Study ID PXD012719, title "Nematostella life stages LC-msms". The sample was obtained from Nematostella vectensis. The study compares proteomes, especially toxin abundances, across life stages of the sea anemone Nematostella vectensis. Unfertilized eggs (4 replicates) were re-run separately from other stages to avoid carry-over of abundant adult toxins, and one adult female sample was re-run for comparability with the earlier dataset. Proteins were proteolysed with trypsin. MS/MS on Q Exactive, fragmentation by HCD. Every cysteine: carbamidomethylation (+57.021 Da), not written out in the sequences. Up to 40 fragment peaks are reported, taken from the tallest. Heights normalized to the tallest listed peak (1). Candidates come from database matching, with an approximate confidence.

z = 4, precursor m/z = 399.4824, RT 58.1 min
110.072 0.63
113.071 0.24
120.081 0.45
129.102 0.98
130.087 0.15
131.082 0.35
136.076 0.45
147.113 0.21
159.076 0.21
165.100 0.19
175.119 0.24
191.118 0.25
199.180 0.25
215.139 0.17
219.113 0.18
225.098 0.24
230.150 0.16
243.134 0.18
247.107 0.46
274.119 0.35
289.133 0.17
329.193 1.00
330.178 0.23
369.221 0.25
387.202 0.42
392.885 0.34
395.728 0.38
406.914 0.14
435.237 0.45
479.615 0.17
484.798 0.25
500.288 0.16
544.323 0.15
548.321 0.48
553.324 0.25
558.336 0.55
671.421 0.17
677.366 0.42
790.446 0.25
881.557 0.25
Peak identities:
- y1, 175.119
- y3, 329.193
- y3++, 165.100
- y5, 558.336
- y6, 671.421
- y8, 881.557
- y9++, 484.798
- y10++, 553.324
- y10+++, 369.221
- y11+++, 406.914
- y13+++, 479.615
- b2, 159.076
- y10-H2O++, 544.323
- a2, 131.082
- internal AF-CO, 191.118
- internal IT, 215.139
- internal AF, 219.113
- internal HS, 225.098
- internal TK, 230.150
- internal IHSP, 435.237
- imm(H), 110.072
- imm(F), 120.081
Possible peptides:
1) GTAFIHSPLITKPGR (high)
Mods: none
Error: +0.9 ppm
Matched intensity: 52%
Backbone bonds with an ion: 9 of 14
Organism: Nematostella vectensis
Precursor neutral mass: 1593.900 Da